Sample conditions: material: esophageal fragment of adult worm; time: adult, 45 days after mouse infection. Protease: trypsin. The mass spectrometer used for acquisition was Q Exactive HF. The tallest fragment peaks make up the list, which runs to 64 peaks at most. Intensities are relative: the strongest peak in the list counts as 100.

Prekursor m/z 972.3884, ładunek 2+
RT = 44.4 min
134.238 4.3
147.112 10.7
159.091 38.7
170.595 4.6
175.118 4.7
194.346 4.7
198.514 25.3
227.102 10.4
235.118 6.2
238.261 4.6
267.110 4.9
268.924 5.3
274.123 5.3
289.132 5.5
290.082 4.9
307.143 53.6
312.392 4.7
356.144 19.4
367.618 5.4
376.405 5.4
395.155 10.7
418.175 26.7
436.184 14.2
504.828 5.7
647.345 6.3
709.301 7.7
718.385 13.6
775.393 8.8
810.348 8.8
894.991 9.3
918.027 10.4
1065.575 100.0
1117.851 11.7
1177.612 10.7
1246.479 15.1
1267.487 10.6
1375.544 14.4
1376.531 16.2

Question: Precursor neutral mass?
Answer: Result 1942.762 Da; calc: (m/z − 1.00728) × 2.

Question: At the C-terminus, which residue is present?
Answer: Lysine [K].

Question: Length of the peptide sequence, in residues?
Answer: It has 15 residues.

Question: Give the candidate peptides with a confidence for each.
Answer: GSTWHEEC[Carbamidomethyl]FTC[Carbamidomethyl]IEC[Carbamidomethyl]K
Conf.: 99%

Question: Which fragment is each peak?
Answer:
| m/z | ion |
|---|---|
| 147.112 | y1 |
| 159.091 | immonium W |
| 289.132 | y2-H2O |
| 307.143 | y2 |
| 418.175 | y3-H2O |
| 436.184 | y3 |
| 709.301 | y5 |
| 810.348 | y6 |
| 1246.479 | y9 |
| 1375.544 | y10 |

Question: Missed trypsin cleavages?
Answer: There are none.